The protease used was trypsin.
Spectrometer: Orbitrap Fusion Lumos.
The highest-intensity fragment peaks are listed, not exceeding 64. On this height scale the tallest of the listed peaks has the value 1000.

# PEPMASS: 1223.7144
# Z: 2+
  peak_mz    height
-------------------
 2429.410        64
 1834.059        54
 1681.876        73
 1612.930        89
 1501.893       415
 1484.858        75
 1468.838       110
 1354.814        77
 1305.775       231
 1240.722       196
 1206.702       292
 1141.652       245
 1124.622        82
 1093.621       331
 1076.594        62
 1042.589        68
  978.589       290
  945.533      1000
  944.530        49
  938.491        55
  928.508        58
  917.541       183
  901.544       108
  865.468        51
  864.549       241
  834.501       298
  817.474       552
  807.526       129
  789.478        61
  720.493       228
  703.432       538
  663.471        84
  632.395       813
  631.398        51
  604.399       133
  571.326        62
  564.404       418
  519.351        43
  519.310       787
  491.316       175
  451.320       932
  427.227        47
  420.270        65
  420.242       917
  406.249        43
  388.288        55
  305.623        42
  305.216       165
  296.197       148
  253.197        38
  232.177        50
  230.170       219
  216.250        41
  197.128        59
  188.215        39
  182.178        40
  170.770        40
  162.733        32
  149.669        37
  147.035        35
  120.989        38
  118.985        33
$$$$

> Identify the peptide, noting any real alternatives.
(tmtpro)-DVIANQPVVIDNGSGVIK(tmtpro) (confident)

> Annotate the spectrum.
197.128 is PV internal, 296.197 is PVV internal, 305.216 is cleaved tag, 420.242 is b1, 427.227 is IANQ internal, 451.320 is y1, 491.316 is a2, 519.310 is b2, 564.404 is y2, 604.399 is a3, 632.395 is b3, 663.471 is y3, 703.432 is b4, 720.493 is y4, 789.478 is a5, 807.526 is y5, 817.474 is b5, 864.549 is y6, 917.541 is a6, 928.508 is b6-NH3, 945.533 is b6, 978.589 is y7, 1042.589 is b7, 1076.594 is y8-NH3, 1093.621 is y8, 1124.622 is b8-NH3, 1141.652 is b8, 1206.702 is y9, 1240.722 is b9, 1305.775 is y10, 1468.838 is b11, 1484.858 is y12-NH3, 1501.893 is y12, 1612.930 is y13-NH3

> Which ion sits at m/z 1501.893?
That peak, m/z 1501.893, is y12: the last 12 residues (PVVIDNGSGVIK), charge 1+.